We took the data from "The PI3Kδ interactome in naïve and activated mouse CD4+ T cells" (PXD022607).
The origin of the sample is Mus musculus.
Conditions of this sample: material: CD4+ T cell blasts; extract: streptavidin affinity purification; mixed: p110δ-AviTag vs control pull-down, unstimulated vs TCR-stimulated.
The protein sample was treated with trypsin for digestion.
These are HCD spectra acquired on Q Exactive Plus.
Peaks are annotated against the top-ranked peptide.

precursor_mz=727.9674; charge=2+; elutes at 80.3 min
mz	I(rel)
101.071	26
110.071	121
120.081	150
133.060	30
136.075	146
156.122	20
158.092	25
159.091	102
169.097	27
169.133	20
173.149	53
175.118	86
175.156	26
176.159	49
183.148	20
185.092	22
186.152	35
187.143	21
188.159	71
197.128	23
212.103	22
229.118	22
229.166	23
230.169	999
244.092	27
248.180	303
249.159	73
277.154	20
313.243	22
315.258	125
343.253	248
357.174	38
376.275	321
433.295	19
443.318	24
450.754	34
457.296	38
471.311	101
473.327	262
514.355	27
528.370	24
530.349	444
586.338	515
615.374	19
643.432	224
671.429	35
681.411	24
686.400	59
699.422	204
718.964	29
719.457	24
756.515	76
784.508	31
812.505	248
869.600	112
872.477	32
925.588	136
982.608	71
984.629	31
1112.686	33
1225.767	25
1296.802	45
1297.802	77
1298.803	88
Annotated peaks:
immonium Q	101.07
internal DL	229.12
whole tag	230.17
internal QD	244.09
a1	315.26
b1	343.25
internal QDL	357.17
y1	376.28
a2	443.32
b2	471.31
y2	473.33
y3	530.35
b3	586.34
y4	643.43
a4	671.43
b4-H2O	681.41
b4	699.42
precursor-H2O++	718.96
precursor-NH3++	719.46
y5	756.52
a5	784.51
b5	812.51
y6	869.60
b6	925.59
b7	982.61
y7	984.63
y8	1112.69
Shortlist:
1. (+229.16)-LQDLLLGPK(+229.16) (99%)
Formula: C62[13C]8H121N13[15N]2O17; Monoisotopic mass: 1453.9274 Da; Error: -4.9 ppm; Matched intensity: 69%; Bond coverage: 8 of 8; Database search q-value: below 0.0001; Order taken from the database: none